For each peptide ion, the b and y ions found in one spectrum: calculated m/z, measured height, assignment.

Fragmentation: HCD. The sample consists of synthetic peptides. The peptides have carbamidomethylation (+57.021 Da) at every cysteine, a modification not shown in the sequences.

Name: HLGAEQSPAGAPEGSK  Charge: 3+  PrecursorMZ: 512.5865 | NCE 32
147.113 | 7 [y1]
234.145 | 4 [y2]
251.150 | 34 [b2]
254.629 | 6 [b5 2+]
259.134 | 6 [y5 2+]
291.166 | 21 [y3]
308.172 | 7 [b3]
318.659 | 7 [b6 2+]
362.175 | 9 [b7 2+]
379.209 | 40 [b4]
407.209 | 100 [y9 2+]
410.701 | 2 [b8 2+]
446.220 | 2 [b9 2+]
450.725 | 5 [y10 2+]
508.251 | 72 [b5]
517.262 | 100 [y5]
588.299 | 14 [y6]
636.310 | 61 [b6]
645.320 | 96 [y7]
716.357 | 78 [y8]
723.342 | 49 [b7]
813.410 | 87 [y9]
900.442 | 12 [y10]
948.453 | 1 [b10]
1019.490 | 2 [b11]

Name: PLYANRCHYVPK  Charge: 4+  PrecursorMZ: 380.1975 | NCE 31
147.113 | 20 [y1]
211.144 | 16 [b2]
244.166 | 100 [y2]
338.164 | 3 [b8 3+]
343.234 | 10 [y3]
374.207 | 4 [b3]
382.194 | 2 [y9 3+]
392.519 | 2 [b9 3+]
436.549 | 8 [y10 3+]
438.213 | 2 [b7 2+]
474.243 | 2 [y11 3+]
506.297 | 3 [y4]
506.743 | 26 [b8 2+]
537.269 | 3 [y8 2+]
572.788 | 13 [y9 2+]
588.274 | 6 [b9 2+]
654.319 | 8 [y10 2+]
875.419 | 4 [b7]
1012.478 | 3 [b8]

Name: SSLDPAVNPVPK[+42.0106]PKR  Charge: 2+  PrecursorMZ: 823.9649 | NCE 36
175.071 | 13 [b2]
175.119 | 13 [y1]
400.267 | 14 [y3]
403.182 | 9 [b4]
571.272 | 11 [b6]
622.877 | 10 [y11 2+]
667.425 | 54 [y5]
670.341 | 10 [b7]
766.493 | 5 [y6]
863.546 | 100 [y7]
977.589 | 84 [y8]
1076.657 | 28 [y9]
1147.695 | 5 [y10]
1244.747 | 53 [y11]
1359.774 | 3 [y12]

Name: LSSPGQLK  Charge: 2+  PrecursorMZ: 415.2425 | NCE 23
147.113 | 3 [y1]
201.123 | 42 [b2]
260.197 | 2 [y2]
271.668 | 18 [y5 2+]
288.155 | 2 [b3]
315.184 | 34 [y6 2+]
358.701 | 1 [y7 2+]
388.255 | 2 [y3]
445.277 | 8 [y4]
542.330 | 69 [y5]
629.362 | 100 [y6]
716.394 | 69 [y7]

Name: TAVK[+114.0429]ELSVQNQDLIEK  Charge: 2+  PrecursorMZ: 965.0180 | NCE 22
147.113 | 10 [y1]
173.092 | 8 [b2]
272.160 | 10 [b3]
276.155 | 51 [y2]
389.239 | 27 [y3]
502.324 | 19 [y4]
514.298 | 43 [b4]
617.350 | 18 [y5]
643.341 | 51 [b5]
745.409 | 10 [y6]
756.425 | 79 [b6]
770.902 | 6 [b13 2+]
829.441 | 84 [y13 2+]
843.457 | 34 [b7]
859.452 | 41 [y7]
878.976 | 54 [y14 2+]
891.965 | 10 [b15 2+]
914.494 | 7 [y15 2+]
942.525 | 71 [b8]
987.511 | 100 [y8]
1070.584 | 19 [b9]
1086.579 | 39 [y9]
1173.611 | 100 [y10]
1286.695 | 51 [y11]
1312.686 | 5 [b11]
1415.738 | 41 [y12]
1427.713 | 10 [b12]
1540.797 | 8 [b13]
1653.881 | 15 [b14]

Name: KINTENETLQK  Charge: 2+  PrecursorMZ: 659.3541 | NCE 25
147.113 | 39 [y1]
242.186 | 30 [b2]
275.171 | 38 [y2]
356.229 | 12 [b3]
388.255 | 16 [y3]
457.277 | 4 [b4]
465.730 | 7 [b8 2+]
489.303 | 28 [y4]
522.272 | 4 [b9 2+]
538.765 | 3 [y9 2+]
586.320 | 14 [b5]
595.307 | 12 [y10 2+]
618.346 | 7 [y5]
700.362 | 3 [b6]
732.389 | 25 [y6]
829.405 | 17 [b7]
861.431 | 16 [y7]
930.453 | 22 [b8]
962.479 | 26 [y8]
1043.537 | 39 [b9]
1076.522 | 100 [y9]
1171.595 | 32 [b10]
1189.606 | 55 [y10]

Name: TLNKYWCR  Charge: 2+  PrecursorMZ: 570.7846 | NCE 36
175.119 | 30 [y1]
215.139 | 21 [b2]
329.182 | 2 [b3]
335.150 | 11 [y2]
406.697 | 9 [y5 2+]
463.719 | 8 [y6 2+]
520.261 | 2 [y7 2+]
521.229 | 47 [y3]
620.340 | 4 [b5]
684.292 | 100 [y4]
812.387 | 33 [y5]
926.430 | 62 [y6]

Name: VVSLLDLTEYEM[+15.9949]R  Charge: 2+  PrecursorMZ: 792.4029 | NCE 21
175.119 | 7 [y1]
199.144 | 36 [b2]
286.176 | 22 [b3]
322.154 | 11 [y2]
399.260 | 27 [b4]
451.197 | 23 [y3]
512.344 | 39 [b5]
593.276 | 7 [y9 2+]
614.260 | 43 [y4]
627.371 | 29 [b6]
649.818 | 7 [y10 2+]
693.334 | 41 [y11 2+]
740.455 | 25 [b7]
742.869 | 5 [y12 2+]
743.303 | 44 [y5]
841.503 | 10 [b8]
844.351 | 86 [y6]
957.435 | 32 [y7]
970.546 | 7 [b9]
1072.462 | 100 [y8]
1133.609 | 5 [b10]
1185.546 | 50 [y9]
1262.651 | 2 [b11]
1298.630 | 11 [y10]
1385.662 | 43 [y11]
1409.687 | 1 [b12]

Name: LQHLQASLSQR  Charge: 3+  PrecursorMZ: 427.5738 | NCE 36
175.119 | 40 [y1]
242.150 | 8 [b2]
246.650 | 2 [b4 2+]
252.150 | 3 [y4 2+]
303.178 | 14 [y2]
310.679 | 3 [b5 2+]
379.209 | 71 [b3]
390.210 | 100 [y3]
492.293 | 12 [b4]
503.294 | 45 [y4]
520.286 | 2 [y9 2+]
590.326 | 40 [y5]
620.352 | 7 [b5]
661.363 | 26 [y6]
691.389 | 3 [b6]
778.421 | 1 [b7]
789.421 | 10 [y7]
902.505 | 11 [y8]

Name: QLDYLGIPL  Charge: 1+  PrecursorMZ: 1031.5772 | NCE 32
229.155 | 51 [y2]
242.150 | 34 [b2]
357.177 | 76 [b3]
520.240 | 42 [b4]
633.324 | 17 [b5]
690.346 | 100 [b6]
803.430 | 40 [b7]

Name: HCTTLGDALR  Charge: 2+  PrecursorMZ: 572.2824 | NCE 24
175.119 | 8 [y1]
298.097 | 84 [b2]
359.240 | 26 [y3]
399.145 | 9 [b3]
474.267 | 1 [y4]
500.192 | 2 [b4]
503.753 | 23 [y9 2+]
531.289 | 17 [y5]
613.276 | 9 [b5]
644.373 | 8 [y6]
670.298 | 1 [b6]
745.420 | 22 [y7]
785.325 | 20 [b7]
846.468 | 100 [y8]
856.362 | 3 [b8]
969.446 | 6 [b9]
1006.499 | 82 [y9]

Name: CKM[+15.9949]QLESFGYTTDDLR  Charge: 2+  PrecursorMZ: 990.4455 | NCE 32
175.119 | 14 [y1]
288.203 | 100 [y2]
289.133 | 39 [b2]
403.230 | 20 [y3]
436.168 | 13 [b3]
564.227 | 5 [b4]
619.305 | 10 [y5]
677.311 | 7 [b5]
720.352 | 21 [y6]
806.354 | 4 [b6]
883.416 | 9 [y7]
893.386 | 4 [b7]
940.437 | 42 [y8]
1087.505 | 20 [y9]
1174.537 | 54 [y10]
1303.580 | 46 [y11]
1416.664 | 25 [y12]
1544.723 | 19 [y13]